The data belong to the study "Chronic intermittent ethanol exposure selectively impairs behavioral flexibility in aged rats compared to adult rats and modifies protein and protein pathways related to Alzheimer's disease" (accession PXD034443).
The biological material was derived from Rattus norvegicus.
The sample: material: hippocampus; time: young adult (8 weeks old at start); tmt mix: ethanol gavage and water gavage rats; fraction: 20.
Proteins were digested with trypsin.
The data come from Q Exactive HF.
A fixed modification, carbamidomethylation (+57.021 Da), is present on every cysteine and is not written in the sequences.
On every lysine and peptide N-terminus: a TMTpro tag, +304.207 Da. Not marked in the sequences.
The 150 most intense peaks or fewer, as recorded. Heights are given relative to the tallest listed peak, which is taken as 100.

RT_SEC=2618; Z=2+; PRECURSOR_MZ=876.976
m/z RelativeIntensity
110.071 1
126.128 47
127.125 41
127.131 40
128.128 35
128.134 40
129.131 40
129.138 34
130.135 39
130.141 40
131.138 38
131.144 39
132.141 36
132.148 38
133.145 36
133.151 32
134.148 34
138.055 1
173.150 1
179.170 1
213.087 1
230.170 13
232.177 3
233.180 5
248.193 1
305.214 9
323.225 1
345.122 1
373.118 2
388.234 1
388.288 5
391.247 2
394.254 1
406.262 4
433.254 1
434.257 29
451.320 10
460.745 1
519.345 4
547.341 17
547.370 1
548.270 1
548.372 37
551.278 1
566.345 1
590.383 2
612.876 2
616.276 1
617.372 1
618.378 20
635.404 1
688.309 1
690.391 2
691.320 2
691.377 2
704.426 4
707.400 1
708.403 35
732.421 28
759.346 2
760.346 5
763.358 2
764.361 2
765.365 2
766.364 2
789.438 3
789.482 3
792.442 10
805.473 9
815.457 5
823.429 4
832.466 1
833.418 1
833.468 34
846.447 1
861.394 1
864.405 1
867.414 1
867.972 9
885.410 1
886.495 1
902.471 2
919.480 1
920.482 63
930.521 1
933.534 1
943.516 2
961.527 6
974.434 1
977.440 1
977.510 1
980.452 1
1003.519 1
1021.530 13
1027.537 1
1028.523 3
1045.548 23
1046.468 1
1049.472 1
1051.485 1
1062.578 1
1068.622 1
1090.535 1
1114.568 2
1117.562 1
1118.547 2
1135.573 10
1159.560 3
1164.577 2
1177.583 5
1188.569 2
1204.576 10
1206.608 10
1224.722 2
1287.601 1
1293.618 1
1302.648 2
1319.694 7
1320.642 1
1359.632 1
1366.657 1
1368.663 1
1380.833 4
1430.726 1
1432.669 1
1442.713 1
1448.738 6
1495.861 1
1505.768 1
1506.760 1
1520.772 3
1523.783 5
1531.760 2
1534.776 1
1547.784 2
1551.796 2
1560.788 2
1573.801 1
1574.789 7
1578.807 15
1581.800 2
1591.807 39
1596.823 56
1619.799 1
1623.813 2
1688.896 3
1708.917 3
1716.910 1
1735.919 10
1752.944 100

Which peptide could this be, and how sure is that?
  ELANTPDCPK (high)

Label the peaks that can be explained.
1752.944 = parent+, 920.482 = y5+, 126.128 = tag reporter, 127.125 = tag reporter, 128.134 = tag reporter, 129.131 = tag reporter, 127.131 = tag reporter, 130.141 = tag reporter, 131.144 = tag reporter, 130.135 = tag reporter, 131.138 = tag reporter, 132.148 = tag reporter, 548.372 = y2+, 132.141 = tag reporter, 133.145 = tag reporter, 128.128 = tag reporter, 708.403 = y3+, 129.138 = tag reporter, 134.148 = tag reporter, 833.468 = b5+, 133.151 = tag reporter, 434.257 = b1+, 732.421 = b4+, 1045.548 = b7+, 618.378 = b3+, 547.341 = b2+, 1021.530 = y6+, 1135.573 = y7+, 1206.608 = y8+, 451.320 = y1+, 305.214 = cleaved tag, 867.972 = parent-H2O++, 805.473 = a5+, 1319.694 = y9+, 815.457 = b5-H2O+, 406.262 = a1+, 823.429 = y4+, 704.426 = a4+, 519.345 = a2+, 1028.523 = b7-NH3+, 691.377 = y3-NH3+, 690.391 = y3-H2O+, 590.383 = a3+, 1118.547 = y7-NH3+, 373.118 = int. PDC, 902.471 = y5-H2O+, 1117.562 = y7-H2O+, 1027.537 = b7-H2O+, 1003.519 = y6-H2O+, 930.521 = b6+, 460.745 = y5++, 213.087 = int. PD

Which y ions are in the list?
y1, y2, y3, y4, y5, y6, y7, y8 and y9.

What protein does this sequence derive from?
Phosphatidylinositol transfer protein beta isoform (Pitpnb, P53812), residues 180 to 189.

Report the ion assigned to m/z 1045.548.
m/z 1045.548, ion b7+, the first 7 residues (ELANTPD), charge 1+.

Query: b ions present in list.
b1, b2, b3, b4, b5, b6 and b7.